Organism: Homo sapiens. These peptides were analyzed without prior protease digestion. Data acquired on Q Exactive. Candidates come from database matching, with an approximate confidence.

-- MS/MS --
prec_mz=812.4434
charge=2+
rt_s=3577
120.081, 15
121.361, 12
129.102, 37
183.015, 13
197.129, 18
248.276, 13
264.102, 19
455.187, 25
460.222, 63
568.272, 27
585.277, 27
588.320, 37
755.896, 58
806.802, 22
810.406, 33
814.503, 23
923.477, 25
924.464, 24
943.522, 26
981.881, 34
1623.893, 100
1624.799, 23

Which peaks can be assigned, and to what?
mz,ion
197.129,int(PV)
264.102,y2
455.187,int(PQND)
460.222,y4
568.272,b5
588.320,y5
755.896,y13(2+)
810.406,b7
923.477,b8
943.522,y8

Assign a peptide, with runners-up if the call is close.
LPQNDIEILKPVNM
Confidence: near certain

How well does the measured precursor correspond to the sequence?
Against the calculated m/z of 812.4424, the error is +1.3 ppm.

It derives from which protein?
Intermembrane lipid transfer protein VPS13C (VPS13C, Q709C8), residues 1825 to 1838.

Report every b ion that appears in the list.
b5, b7 and b8.